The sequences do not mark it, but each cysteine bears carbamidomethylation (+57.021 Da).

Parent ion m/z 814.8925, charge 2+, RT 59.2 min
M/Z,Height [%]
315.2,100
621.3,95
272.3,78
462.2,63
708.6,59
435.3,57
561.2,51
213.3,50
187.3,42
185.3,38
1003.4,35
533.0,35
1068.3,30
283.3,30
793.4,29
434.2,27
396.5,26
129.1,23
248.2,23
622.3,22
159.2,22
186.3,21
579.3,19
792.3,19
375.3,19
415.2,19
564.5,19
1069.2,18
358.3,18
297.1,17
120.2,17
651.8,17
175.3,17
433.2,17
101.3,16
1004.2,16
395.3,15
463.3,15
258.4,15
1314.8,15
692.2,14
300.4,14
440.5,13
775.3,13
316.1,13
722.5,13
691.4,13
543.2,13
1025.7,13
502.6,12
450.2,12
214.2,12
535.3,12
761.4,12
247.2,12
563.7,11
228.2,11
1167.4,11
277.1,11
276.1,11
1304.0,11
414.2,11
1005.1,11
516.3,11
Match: GEQFVFEK[Carbamyl]GEYPR
Probability: 0.90
Competing matches: nothing close
Formula: C74H105N19O23 | Calculated monoisotopic mass: 1627.7631 Da | Precursor error: +4.5 ppm | Backbone bonds with an ion: 10 of 12 | From protein: Beta-crystallin B2 (Crybb2, P62696) | Position in protein: 69-81 | Measured neutral mass: 1627.770 Da | Residues whose order the peaks leave open: G1-E2, F6-E7
Labelled peaks: y1 175.3, y2 272.3, y3 435.3, y4 564.5, y5 621.3, y6 792.3, y8 1068.3, y9 1167.4, y10 1314.8, b2 187.3, b3 315.2, b4 462.2, b5 561.2, y6-17 775.3, b3-18 297.1, b5-18 543.2, b6-17 691.4, a2 159.2, a4 434.2, immonium F 120.2, b4+i 463.3, y5+i 622.3, y8+i 1069.2

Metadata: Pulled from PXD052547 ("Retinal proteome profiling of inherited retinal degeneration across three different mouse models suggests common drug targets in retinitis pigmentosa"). Sample origin: Mus musculus. Sample conditions: material: retina; genotype: RhoP23H/WT heterozygous; health: retinitis pigmentosa model (autosomal dominant). Digestion was done with trypsin. Fragmentation by HCD; spectra measured on Orbitrap Fusion Lumos. The fragment scans are low resolution (about ±0.5 m/z).